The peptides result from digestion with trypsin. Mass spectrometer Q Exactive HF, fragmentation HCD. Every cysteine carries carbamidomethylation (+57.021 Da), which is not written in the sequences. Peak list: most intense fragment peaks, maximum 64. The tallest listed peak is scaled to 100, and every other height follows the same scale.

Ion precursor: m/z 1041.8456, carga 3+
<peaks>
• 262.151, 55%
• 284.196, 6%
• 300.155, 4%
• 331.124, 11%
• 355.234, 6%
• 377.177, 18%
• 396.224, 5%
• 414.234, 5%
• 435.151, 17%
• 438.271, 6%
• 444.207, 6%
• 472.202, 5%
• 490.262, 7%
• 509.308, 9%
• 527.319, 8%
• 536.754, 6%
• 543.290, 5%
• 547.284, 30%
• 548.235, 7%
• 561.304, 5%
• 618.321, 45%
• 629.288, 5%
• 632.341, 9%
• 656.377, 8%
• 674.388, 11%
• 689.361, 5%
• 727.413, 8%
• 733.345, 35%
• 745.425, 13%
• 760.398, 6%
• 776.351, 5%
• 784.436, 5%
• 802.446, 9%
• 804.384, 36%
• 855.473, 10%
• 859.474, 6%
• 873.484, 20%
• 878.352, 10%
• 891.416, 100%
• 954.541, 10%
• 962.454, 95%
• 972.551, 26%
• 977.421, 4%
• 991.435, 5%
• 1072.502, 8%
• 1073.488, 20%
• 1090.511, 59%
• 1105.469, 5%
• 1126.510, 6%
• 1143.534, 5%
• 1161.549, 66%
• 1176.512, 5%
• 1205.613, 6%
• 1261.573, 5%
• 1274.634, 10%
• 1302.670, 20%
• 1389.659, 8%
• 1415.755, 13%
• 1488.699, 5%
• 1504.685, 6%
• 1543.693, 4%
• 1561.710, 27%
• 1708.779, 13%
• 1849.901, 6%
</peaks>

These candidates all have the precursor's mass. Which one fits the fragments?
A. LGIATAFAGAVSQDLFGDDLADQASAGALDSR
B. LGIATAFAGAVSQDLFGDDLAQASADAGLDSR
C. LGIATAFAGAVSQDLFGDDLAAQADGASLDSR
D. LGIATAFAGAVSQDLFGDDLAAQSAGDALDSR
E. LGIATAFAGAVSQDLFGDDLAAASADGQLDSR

B
Matched b and y fragment ions: 24 for A, 27 for B, 22 for C, 25 for D and 22 for E.

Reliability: confident
Annotated peaks:
262.151  y2+
284.196  b3+
300.155  internal DLA
331.124  internal SQD
355.234  b4+
377.177  y3+
435.151  internal FGDD
438.271  b5-H2O+
444.207  internal SQDL
490.262  y4+
509.308  b6-H2O+
527.319  b6+
536.754  y11-H2O++
547.284  y5+
618.321  y6+
656.377  b7-H2O+
674.388  b7+
727.413  b8-H2O+
733.345  y7+
745.425  b8+
784.436  b9-H2O+
802.446  b9+
804.384  y8+
855.473  b10-H2O+
873.484  b10+
891.416  y9+
954.541  b11-H2O+
962.454  y10+
972.551  b11+
1072.502  y11-H2O+
1073.488  y11-NH3+
1090.511  y11+
1143.534  y12-H2O+
1161.549  y12+
1274.634  y13+
1302.670  b14+
1389.659  y14+
1415.755  b15+
1504.685  y15+
1543.693  y16-H2O+
1561.710  y16+
1708.779  y17+
1849.901  b19+